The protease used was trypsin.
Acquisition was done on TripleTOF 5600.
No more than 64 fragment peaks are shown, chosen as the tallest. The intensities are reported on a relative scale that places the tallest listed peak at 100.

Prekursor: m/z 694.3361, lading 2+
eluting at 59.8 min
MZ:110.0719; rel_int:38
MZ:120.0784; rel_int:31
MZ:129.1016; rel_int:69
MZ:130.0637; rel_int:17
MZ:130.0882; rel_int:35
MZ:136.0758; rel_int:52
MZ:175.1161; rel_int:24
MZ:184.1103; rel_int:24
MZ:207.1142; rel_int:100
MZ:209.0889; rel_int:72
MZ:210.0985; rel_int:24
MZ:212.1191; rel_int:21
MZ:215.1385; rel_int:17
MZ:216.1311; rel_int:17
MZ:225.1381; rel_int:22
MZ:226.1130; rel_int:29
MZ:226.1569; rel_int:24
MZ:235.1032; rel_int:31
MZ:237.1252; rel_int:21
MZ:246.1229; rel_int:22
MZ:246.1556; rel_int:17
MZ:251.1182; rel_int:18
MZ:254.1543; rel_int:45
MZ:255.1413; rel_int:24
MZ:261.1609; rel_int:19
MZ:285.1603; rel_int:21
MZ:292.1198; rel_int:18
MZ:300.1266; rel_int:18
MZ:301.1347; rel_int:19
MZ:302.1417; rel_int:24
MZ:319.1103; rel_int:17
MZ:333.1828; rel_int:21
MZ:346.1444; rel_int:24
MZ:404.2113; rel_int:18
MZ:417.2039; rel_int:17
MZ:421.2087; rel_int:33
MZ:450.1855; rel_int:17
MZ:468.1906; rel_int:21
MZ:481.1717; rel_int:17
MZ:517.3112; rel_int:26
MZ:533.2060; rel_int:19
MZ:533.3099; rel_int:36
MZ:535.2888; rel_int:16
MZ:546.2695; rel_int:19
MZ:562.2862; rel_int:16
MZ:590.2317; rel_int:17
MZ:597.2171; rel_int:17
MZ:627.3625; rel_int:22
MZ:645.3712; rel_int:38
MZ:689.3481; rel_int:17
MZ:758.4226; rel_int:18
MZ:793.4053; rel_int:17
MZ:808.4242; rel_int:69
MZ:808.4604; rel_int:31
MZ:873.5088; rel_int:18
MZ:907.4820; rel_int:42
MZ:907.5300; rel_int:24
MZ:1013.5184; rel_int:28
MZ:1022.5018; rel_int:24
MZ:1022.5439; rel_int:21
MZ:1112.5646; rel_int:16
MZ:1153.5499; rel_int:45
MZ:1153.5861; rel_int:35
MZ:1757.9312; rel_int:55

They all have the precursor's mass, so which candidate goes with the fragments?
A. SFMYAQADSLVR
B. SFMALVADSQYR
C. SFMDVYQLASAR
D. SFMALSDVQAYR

Option C, SFMDVYQLASAR.

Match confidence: high, 99%
Assignments:
- 175.12: y1 +R
- 246.16: y2 +A
- 333.18: y3 +S
- 517.31: y5 +LA
- 645.37: y6 +Q
- 808.42: y7 +Y
- 907.48: y8 +V
- 1022.54: y9 +D
- 1153.55: y10 +M
- 235.10: b2 +SF
- 481.17: b4 +MD
- 627.36: y6-H2O
- 207.11: a2
- 120.08: imm. F
- 136.08: imm. Y